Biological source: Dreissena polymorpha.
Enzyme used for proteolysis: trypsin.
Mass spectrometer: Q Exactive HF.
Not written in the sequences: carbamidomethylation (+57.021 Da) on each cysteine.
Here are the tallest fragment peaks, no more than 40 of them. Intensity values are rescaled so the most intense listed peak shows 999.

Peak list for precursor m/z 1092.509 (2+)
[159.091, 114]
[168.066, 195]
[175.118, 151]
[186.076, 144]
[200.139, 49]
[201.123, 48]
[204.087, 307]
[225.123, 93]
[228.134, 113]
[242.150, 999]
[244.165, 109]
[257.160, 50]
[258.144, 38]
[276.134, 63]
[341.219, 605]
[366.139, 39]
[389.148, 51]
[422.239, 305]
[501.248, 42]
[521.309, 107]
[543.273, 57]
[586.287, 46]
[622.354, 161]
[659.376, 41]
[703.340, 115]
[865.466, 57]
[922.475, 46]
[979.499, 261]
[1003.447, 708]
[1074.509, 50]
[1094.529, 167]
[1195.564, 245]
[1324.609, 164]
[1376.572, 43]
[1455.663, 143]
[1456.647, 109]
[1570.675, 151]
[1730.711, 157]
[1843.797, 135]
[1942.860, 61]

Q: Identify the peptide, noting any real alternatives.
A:
  IQVLCDMETDGGGWTVFQK (99%)

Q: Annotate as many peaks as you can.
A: b2 at 242.150, b3 at 341.219, y3 at 422.239, y9 at 979.499, y11 at 1195.564, y10 at 1094.529, y12 at 1324.609, y5 at 622.354, y15 at 1730.711, y14 at 1570.675, y13 at 1455.663, y16 at 1843.797, imm. W at 159.091, QV internal at 228.134, y4 at 521.309, b2-NH3 at 225.123, FQ internal at 276.134, y17 at 1942.860, y7 at 865.466, LCD internal at 389.148, y2-H2O at 257.160, QV-CO internal at 200.139, TV internal at 201.123, y8 at 922.475, b13 at 1376.572, QVLC internal at 501.248, y2-NH3 at 258.144